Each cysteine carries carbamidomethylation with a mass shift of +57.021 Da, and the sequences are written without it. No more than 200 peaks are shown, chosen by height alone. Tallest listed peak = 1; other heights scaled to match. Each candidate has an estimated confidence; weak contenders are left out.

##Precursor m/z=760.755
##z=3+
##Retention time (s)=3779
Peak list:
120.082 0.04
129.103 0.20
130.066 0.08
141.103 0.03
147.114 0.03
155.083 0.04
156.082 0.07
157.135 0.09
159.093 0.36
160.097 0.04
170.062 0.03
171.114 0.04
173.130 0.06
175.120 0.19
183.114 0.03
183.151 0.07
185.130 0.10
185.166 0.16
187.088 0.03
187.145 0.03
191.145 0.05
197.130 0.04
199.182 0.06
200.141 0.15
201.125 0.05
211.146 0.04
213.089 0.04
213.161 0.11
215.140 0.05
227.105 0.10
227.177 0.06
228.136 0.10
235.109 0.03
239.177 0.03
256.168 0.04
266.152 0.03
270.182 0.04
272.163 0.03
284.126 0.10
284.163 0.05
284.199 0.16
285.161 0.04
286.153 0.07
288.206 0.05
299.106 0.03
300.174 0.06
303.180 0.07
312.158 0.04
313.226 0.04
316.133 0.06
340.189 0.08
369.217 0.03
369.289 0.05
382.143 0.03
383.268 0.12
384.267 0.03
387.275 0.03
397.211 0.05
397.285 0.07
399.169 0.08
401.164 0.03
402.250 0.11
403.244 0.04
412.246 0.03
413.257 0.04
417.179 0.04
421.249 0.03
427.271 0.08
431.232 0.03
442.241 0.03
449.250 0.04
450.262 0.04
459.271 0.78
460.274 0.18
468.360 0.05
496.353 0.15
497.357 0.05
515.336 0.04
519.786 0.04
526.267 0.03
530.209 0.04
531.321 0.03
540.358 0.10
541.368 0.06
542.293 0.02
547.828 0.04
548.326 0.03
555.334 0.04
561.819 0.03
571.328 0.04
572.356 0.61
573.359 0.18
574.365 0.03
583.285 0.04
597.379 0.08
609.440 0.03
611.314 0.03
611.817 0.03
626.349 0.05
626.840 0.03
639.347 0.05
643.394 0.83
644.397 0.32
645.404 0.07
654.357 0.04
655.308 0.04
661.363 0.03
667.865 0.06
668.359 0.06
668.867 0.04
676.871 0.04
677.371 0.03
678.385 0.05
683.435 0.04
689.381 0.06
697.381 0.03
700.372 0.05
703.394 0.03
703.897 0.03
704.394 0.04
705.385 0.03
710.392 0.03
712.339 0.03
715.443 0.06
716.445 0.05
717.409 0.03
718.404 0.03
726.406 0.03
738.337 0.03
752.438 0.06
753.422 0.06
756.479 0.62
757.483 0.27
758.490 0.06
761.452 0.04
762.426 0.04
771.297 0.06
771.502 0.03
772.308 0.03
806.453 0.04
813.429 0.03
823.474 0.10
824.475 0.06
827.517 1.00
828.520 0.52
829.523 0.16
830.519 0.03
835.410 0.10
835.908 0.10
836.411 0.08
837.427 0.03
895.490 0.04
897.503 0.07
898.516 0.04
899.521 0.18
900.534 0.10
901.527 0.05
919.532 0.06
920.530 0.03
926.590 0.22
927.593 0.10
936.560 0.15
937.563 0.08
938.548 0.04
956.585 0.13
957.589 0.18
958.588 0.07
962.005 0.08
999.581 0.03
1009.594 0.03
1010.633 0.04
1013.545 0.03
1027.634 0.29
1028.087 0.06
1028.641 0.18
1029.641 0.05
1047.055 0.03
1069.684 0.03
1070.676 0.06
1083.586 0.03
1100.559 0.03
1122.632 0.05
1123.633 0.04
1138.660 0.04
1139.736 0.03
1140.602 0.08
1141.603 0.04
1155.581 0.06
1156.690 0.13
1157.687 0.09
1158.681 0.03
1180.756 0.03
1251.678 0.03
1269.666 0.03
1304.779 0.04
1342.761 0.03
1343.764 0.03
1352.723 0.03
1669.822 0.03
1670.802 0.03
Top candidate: WKNLGPELWETVALALGVQR
Confidence: 90%
Modifications: none; Share of listed intensity explained: 55%; Bond coverage: 12 of 19; Taxon: Homo sapiens
Annotation:
mz,ion
155.083,int. GP
157.135,int. AL-CO
159.093,imm(W)
160.097,imm(W) iso1
171.114,int. LG
173.130,int. TV-CO
175.120,y1
183.114,int. TV-H2O
185.130,int. AL
200.141,int. NL-CO
201.125,int. TV
227.105,int. PE
228.136,int. NL
256.168,int. ALA
270.182,int. LGV
272.163,int. TVA
284.126,int. GPE
284.199,int. VAL
285.161,int. NLG
286.153,y2-NH3
300.174,b5(2+)
303.180,y2
316.133,int. WE
340.189,int. PEL
397.211,int. LGPE
399.169,int. WET-H2O
402.250,y3
413.257,int. KNLG
417.179,int. WET
442.241,y4-NH3
459.271,y4
460.274,y4 iso1
526.267,int. PELW
555.334,y5-NH3
572.356,y5
573.359,y5 iso1
574.365,y5 iso2
643.394,y6
644.397,y6 iso1
645.404,y6 iso2
678.385,b6-H2O
756.479,y7
757.483,y7 iso1
758.490,y7 iso2
827.517,y8
828.520,y8 iso1
829.523,y8 iso2
926.590,y9
927.593,y9 iso1
1027.634,y10
1028.641,y10 iso1
1029.641,y10 iso2
1138.660,y11-H2O
1342.761,y12
1343.764,y12 iso1

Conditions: The sample was taken from Homo sapiens. Fragmentation method: HCD.